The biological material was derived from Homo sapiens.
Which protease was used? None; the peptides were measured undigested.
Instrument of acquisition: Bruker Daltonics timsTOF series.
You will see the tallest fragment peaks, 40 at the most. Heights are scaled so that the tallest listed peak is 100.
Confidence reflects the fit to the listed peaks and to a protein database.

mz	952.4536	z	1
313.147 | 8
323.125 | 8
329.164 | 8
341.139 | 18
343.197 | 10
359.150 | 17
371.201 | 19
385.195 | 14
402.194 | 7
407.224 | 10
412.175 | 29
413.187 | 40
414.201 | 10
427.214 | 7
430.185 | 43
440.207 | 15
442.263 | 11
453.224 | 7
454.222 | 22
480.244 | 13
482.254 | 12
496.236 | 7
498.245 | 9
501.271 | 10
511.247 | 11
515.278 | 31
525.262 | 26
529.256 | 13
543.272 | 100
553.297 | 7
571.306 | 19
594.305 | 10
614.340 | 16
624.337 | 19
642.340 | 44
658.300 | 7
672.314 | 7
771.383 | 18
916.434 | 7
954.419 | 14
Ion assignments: b4-18 at 341.139; internal-ASAI at 343.197; b4 at 359.150; a5 at 402.194; b5-18 at 412.175; b5 at 430.185; a6 at 515.278; b6-18 at 525.262; b6 at 543.272; y5 at 594.305; a7 at 614.340; b7-18 at 624.337; b7 at 642.340; b8 at 771.383
Possible sequences:
1. AEASAIVEY [very strong]
Mods: none; Precursor error: -9.0 ppm; Share of listed intensity explained: 55%; Backbone bonds with an ion: 5 of 8; From protein: Pumilio homolog 3 (PUM3, Q15397); Protein's organism: Homo sapiens; Neutral mass: 951.446 Da; Order not fixed by the main ion series: A1-S4